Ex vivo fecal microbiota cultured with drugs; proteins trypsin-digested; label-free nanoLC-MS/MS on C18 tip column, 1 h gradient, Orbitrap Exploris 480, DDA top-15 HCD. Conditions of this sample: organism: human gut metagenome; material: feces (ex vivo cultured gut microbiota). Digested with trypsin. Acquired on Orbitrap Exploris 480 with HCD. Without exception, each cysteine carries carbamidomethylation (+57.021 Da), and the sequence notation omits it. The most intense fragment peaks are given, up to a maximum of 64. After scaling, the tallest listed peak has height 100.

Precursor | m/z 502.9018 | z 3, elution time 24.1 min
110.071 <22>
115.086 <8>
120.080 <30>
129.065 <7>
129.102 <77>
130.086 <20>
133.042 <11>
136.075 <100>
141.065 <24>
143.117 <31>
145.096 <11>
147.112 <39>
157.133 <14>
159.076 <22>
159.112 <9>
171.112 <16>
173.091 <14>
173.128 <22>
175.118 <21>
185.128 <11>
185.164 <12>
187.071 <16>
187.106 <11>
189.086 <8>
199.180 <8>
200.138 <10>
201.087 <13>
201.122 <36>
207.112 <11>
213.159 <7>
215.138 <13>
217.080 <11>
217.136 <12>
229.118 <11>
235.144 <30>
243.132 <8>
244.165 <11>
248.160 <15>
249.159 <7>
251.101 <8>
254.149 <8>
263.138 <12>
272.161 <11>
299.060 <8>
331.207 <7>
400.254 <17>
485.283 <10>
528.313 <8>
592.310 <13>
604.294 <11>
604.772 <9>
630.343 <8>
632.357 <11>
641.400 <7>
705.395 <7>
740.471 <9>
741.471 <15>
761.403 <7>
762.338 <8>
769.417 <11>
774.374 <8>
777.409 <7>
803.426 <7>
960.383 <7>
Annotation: 136.075 immonium Y, 129.102 y1-H2O, 147.112 y1, 110.071 immonium H, 159.076 a2, 130.086 y1-NH3, 187.071 b2, 248.160 y2, 632.357 y6, 133.042 immonium C(cam), 272.161 a3, 769.417 y7
Candidate peptides:
1) ADIDYCHAEALTK: 90%
PTMs: only the fixed ones | Chemical formula: C64H99N17O23S | Theoretical neutral mass: 1505.6820 Da | Error: +1.0 ppm | Share of listed intensity explained: 36% | Neutral mass: 1505.684 Da